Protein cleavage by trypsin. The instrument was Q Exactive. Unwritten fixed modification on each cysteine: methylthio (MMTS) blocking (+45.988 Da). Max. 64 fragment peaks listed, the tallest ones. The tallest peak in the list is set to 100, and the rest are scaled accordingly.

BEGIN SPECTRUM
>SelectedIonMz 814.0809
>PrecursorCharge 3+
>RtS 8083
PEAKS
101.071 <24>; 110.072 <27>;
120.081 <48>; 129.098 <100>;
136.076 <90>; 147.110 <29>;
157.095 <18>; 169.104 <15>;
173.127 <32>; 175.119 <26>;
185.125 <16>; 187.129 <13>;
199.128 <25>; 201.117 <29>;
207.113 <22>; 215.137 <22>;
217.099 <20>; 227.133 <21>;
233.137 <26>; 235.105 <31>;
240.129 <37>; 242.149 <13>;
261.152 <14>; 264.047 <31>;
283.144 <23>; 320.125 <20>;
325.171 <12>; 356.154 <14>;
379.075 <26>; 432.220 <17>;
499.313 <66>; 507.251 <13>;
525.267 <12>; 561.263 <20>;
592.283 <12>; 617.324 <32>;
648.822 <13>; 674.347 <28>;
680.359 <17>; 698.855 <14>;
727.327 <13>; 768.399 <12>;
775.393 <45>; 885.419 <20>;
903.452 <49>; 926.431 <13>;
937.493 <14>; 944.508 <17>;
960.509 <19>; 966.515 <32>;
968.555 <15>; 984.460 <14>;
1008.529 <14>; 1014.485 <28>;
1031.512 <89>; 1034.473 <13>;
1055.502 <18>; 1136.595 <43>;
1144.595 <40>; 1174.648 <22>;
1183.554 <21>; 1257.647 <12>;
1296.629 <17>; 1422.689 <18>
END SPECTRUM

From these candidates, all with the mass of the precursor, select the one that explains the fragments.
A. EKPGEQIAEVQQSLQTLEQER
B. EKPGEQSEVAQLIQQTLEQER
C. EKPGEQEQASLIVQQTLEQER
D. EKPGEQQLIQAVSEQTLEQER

Which one? B, EKPGEQSEVAQLIQQTLEQER.

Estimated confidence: high, 99%
Assignments:
y1+: 175.119
y3+: 432.220
y4+: 561.263
y5+: 674.347
y6+: 775.393
y7+: 903.452
y8+: 1031.512
y9+: 1144.595
b9+: 984.460
b10+: 1055.502
b11+: 1183.554
b11++: 592.283
b12++: 648.822
y8-NH3+: 1014.485
y8-H2O++: 507.251
imm. Q: 101.071